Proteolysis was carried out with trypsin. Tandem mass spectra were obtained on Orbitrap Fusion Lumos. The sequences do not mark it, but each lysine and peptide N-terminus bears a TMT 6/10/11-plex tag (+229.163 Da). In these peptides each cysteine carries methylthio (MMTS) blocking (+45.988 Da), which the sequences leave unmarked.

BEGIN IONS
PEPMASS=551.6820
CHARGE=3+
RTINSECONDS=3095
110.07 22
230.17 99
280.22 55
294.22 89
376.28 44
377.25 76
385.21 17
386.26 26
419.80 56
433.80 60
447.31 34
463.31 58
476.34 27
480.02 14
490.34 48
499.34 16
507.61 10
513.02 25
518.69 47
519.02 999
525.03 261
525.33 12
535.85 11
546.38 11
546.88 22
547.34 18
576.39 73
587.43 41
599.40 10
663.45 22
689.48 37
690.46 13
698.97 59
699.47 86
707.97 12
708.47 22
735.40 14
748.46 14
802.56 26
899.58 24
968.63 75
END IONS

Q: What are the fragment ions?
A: 376.28 is y1 | 463.31 is y2 | 576.39 is y3 | 689.48 is y4 | 802.56 is y5 | 587.43 is b1 | 294.22 is b1^2 | 968.63 is y7-H3PO4 | 377.25 is b3-H3PO4^2 | 433.80 is b4-H3PO4^2 | 490.34 is b5-H3PO4^2 | 546.88 is b6-H3PO4^2 | 519.02 is parent-H3PO4^3 | 230.17 is cleaved tag

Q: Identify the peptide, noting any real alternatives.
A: {"KPS(+79.97)IILSK": "99%"}

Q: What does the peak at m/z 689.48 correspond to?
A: At m/z 689.48: y4, corresponding to the last 4 residues (ILSK), charge 1+.

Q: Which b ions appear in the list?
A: b1.

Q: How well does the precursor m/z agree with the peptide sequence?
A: Error -0.3 ppm vs. calculated m/z 551.6822.